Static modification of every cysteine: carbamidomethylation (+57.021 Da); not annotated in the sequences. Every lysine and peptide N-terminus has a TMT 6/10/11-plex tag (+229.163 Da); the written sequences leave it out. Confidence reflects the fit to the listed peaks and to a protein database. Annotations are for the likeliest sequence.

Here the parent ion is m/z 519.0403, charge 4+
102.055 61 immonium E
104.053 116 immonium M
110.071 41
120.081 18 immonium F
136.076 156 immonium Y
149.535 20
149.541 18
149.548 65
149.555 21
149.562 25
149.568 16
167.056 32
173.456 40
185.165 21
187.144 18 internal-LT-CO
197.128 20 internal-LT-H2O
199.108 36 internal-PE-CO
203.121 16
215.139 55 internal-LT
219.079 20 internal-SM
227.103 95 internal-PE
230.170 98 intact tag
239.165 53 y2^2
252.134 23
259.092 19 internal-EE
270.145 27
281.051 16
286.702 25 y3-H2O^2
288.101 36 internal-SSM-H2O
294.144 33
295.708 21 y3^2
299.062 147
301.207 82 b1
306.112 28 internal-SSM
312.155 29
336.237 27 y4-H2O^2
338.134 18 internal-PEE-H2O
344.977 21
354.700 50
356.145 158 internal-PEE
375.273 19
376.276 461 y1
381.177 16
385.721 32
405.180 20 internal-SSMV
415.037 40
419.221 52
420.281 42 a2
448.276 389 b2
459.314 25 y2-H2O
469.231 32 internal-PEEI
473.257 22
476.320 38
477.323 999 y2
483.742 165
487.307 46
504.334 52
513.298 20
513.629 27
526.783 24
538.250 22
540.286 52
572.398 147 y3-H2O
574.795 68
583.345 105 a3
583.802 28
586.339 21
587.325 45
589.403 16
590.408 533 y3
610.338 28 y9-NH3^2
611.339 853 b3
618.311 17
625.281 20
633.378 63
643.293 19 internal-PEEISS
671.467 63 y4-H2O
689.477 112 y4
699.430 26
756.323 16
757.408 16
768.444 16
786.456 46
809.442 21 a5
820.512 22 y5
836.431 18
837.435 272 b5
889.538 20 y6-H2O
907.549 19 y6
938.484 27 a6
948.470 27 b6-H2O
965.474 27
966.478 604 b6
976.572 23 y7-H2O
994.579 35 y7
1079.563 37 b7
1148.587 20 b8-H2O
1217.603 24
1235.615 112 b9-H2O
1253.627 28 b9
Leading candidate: AFYPEEISSMVLTK (99%)
Modified residues: only the fixed ones
Formula: C90[13C]8H155N17[15N]2O27S
Theoretical neutral mass: 2072.1270 Da
Mass error: +2.5 ppm
Explained intensity: 78%
Residues the ladder does not order: P4-E5

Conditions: The material is from Homo sapiens. Experimental condition: material: sperm from semen; clinical group: normal. Digestion protease: trypsin. Note that the data were acquired on Orbitrap Fusion with HCD fragmentation.